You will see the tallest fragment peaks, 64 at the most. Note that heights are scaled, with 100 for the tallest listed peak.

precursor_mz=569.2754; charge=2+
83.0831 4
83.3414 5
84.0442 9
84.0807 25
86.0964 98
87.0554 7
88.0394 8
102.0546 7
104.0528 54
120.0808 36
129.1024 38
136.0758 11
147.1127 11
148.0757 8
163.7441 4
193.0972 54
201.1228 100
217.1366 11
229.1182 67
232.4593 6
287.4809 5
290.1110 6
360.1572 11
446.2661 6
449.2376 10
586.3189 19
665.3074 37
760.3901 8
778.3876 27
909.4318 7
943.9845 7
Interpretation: DLMLSETNSK - secure
PTMs: none; Elemental formula: C46H80N12O19S; Calculated monoisotopic mass: 1136.5383 Da; Bonds covered: 5 of 9; Neutral mass: 1136.536 Da; Order not shown by the fragments: D1-L2, S5-E6, T7-S9
Assignments: 147.1127: y1, 449.2376: y4, 665.3074: y6, 778.3876: y7, 909.4318: y8, 229.1182: b2, 360.1572: b3, 129.1024: y1-18, 760.3901: y7-18, 88.0394: a1, 201.1228: a2, 84.0442: Imm-E-18, 84.0807: Imm-K-17, 86.0964: Imm-L/I, 87.0554: Imm-N, 102.0546: Imm-E, 104.0528: Imm-M

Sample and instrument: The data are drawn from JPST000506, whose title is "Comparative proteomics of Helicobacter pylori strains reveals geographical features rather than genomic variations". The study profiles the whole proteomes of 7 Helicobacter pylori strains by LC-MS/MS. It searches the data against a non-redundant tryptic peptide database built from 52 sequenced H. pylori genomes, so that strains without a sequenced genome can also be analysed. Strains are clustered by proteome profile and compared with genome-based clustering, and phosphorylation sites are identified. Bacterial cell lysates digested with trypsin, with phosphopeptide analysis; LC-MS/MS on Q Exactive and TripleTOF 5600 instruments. Recorded for this sample: organism: Helicobacter pylori. The peptides come from proteins digested with trypsin.